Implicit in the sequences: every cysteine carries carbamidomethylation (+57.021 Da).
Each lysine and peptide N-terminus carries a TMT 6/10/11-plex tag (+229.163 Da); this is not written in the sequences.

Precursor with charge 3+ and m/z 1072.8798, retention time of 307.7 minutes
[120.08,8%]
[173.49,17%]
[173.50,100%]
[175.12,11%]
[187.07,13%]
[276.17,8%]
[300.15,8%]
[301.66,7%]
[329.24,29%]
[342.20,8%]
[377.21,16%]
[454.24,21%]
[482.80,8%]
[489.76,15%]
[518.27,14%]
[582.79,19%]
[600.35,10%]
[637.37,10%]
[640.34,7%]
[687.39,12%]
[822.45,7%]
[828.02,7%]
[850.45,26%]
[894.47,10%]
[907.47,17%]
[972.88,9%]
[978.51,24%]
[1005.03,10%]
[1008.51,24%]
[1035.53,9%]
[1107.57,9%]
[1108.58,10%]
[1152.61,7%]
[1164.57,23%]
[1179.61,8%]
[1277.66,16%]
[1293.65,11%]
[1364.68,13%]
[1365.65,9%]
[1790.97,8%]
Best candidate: VPSSSYGAGELLDFSLADAVNQEFLTTR
Estimated probability: 99%
Mods: only the fixed ones; Calculated monoisotopic mass: 3215.6189 Da; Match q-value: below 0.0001; Neutral mass: 3215.618 Da; Order not shown by the fragments: P2-S4, L12-L16, D18-A19, Q22-E23, F24-L25
Fragment annotation: 120.08 imm F, 175.12 y1, 187.07 int. GE, 276.17 y2, 300.15 int. GEL, 329.24 b1, 342.20 int. LLD, 377.21 y3, 600.35 b4, 637.37 y5, 687.39 b5, 822.45 a6, 850.45 b6, 894.47 y7, 907.47 b7, 978.51 b8, 1008.51 y8, 1035.53 b9, 1107.57 y9, 1108.58 y9 13C, 1164.57 b10, 1277.66 b11, 1293.65 y11, 1364.68 y12

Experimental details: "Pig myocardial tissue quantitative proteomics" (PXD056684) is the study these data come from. Organism: Sus scrofa domesticus. Enzyme used for proteolysis: trypsin. Mass spectrometer: Orbitrap Fusion. Fragmentation method: HCD.